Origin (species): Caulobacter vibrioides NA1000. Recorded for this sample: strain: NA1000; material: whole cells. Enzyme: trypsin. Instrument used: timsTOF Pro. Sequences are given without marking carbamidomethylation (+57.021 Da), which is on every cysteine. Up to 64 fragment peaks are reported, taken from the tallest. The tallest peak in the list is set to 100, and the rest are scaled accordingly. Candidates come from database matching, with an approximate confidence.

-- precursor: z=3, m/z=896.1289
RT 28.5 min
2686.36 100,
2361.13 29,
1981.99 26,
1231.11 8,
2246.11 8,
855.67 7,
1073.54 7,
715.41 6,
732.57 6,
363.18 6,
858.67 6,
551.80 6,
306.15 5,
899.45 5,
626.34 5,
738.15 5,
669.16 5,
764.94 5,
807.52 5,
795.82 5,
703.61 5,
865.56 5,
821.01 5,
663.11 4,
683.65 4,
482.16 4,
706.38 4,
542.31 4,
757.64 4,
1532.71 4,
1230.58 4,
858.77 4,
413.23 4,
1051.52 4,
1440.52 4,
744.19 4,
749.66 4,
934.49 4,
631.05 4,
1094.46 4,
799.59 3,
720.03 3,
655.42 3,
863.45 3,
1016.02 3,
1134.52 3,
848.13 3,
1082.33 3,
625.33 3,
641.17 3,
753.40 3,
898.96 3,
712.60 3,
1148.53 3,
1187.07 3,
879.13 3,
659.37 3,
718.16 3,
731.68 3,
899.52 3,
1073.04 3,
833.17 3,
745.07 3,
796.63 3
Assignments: 715.41 -> y6; 551.80 -> y10^2; 625.33 -> y11^2 +F; 863.45 -> y17^2; 898.96 -> y18^2 +A; 934.49 -> y19^2 +A; 1981.99 -> y21 +GG; 1073.04 -> y22^2 +Y; 2246.11 -> y23 +T; 2361.13 -> y24 +D; 2686.36 -> prec; 363.18 -> internal-APHG
Match: IIVDTYGGAAPHGGGAFSGKDPTKVDR
Reliability: 90%
Next best: none found
PTMs: none; Chemical formula: C118H184N34O38; Monoisotopic mass: 2685.3511 Da; Explained intensity: 48%; Bond coverage: 10 of 26; From protein: Methionine adenosyltransferase (metK, A0A0H3C5U2); Location: 267-293; Neutral mass: 2685.365 Da; Order not shown by the fragments: I1-V3, P11-A16, S18-D21, P22-R27